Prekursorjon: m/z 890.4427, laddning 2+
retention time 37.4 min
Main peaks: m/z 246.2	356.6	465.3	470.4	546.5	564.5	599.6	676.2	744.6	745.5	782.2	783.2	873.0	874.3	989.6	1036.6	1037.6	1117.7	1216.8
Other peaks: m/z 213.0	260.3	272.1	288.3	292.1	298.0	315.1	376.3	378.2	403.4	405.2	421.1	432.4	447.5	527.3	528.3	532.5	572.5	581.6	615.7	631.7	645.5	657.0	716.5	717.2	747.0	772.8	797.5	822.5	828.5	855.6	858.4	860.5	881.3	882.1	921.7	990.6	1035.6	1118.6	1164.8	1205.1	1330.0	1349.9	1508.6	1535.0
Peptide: VSTYLVKDEPTDADAR, almost certain, 99%
Chemical formula: C76H122N20O29; Precursor mass error: +1.2 ppm; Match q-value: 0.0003; Observed mass: 1778.871 Da
Annotation:
246.2 y2
260.3 a3
288.3 b3
432.4 y4
546.5 b5-18
564.5 b5
645.5 b6-18
745.5 y7
747.0 y13^2
797.5 y14^2
874.3 y8
989.6 y9
990.6 y9+i
1035.6 b9
1117.7 y10
1118.6 y10+i
1216.8 y11
1330.0 y12
1535.0 b14

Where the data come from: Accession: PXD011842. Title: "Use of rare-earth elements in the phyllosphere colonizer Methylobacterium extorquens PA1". Sample: Methylorubrum extorquens PA1. Cleavage enzyme: trypsin. MS/MS on Orbitrap Fusion, fragmentation by HCD. Fragment m/z values are accurate only to about 0.5.